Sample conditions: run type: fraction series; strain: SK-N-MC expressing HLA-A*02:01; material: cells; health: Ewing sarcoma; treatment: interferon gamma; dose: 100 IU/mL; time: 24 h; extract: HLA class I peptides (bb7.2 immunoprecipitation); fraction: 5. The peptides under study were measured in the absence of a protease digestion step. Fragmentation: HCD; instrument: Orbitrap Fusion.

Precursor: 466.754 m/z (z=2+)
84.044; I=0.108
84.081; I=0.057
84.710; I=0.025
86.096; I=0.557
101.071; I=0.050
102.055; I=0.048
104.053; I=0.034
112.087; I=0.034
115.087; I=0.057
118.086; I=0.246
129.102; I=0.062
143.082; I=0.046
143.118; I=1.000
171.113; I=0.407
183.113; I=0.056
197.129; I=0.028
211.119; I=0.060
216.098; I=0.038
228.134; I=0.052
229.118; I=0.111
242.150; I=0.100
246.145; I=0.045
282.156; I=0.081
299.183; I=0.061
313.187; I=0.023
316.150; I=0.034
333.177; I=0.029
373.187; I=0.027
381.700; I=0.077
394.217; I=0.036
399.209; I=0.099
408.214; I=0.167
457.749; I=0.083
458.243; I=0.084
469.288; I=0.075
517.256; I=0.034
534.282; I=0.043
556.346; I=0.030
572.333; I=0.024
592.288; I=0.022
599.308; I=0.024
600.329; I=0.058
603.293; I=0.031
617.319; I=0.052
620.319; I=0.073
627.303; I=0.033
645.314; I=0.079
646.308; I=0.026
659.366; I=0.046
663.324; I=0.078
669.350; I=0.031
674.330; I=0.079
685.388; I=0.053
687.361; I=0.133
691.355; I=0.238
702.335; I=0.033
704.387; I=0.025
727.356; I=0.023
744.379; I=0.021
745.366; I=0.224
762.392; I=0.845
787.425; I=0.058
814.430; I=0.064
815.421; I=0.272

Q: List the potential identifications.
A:
* GLAARMSQV: 0.99

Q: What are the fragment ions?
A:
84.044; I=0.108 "immonium Q-17"
84.081; I=0.057 "none"
84.710; I=0.025 "none"
86.096; I=0.557 "immonium L/I"
101.071; I=0.050 "immonium Q"
102.055; I=0.048 "none"
104.053; I=0.034 "immonium M"
112.087; I=0.034 "immonium R-17"
115.087; I=0.057 "internal-AA-28"
118.086; I=0.246 "y1"
129.102; I=0.062 "none"
143.082; I=0.046 "internal-AA"
143.118; I=1.000 "a2"
171.113; I=0.407 "b2"
183.113; I=0.056 "none"
197.129; I=0.028 "none"
211.119; I=0.060 "none"
216.098; I=0.038 "internal-SQ"
228.134; I=0.052 "y2-18"
229.118; I=0.111 "y2-17"
242.150; I=0.100 "b3"
246.145; I=0.045 "y2"
282.156; I=0.081 "none"
299.183; I=0.061 "internal-AAR"
313.187; I=0.023 "b4"
316.150; I=0.034 "y3-17"
333.177; I=0.029 "y3"
373.187; I=0.027 "y7-17(2+)"
381.700; I=0.077 "y7(2+)"
394.217; I=0.036 "none"
399.209; I=0.099 "b8-18(2+)"
408.214; I=0.167 "b8(2+)"
457.749; I=0.083 "precursor-18(2+)"
458.243; I=0.084 "precursor-17(2+)"
469.288; I=0.075 "b5"
517.256; I=0.034 "none"
534.282; I=0.043 "none"
556.346; I=0.030 "none"
572.333; I=0.024 "a6"
592.288; I=0.022 "none"
599.308; I=0.024 "none"
600.329; I=0.058 "b6"
603.293; I=0.031 "y5-17"
617.319; I=0.052 "none"
620.319; I=0.073 "y5"
627.303; I=0.033 "none"
645.314; I=0.079 "none"
646.308; I=0.026 "none"
659.366; I=0.046 "a7"
663.324; I=0.078 "none"
669.350; I=0.031 "b7-18"
674.330; I=0.079 "y6-17"
685.388; I=0.053 "none"
687.361; I=0.133 "b7"
691.355; I=0.238 "y6"
702.335; I=0.033 "none"
704.387; I=0.025 "none"
727.356; I=0.023 "none"
744.379; I=0.021 "y7-18"
745.366; I=0.224 "y7-17"
762.392; I=0.845 "y7"
787.425; I=0.058 "a8"
814.430; I=0.064 "none"
815.421; I=0.272 "b8"

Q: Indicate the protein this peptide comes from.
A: Serine/arginine repetitive matrix protein 2 (SRRM2, Q9UQ35), residues 2203 to 2211.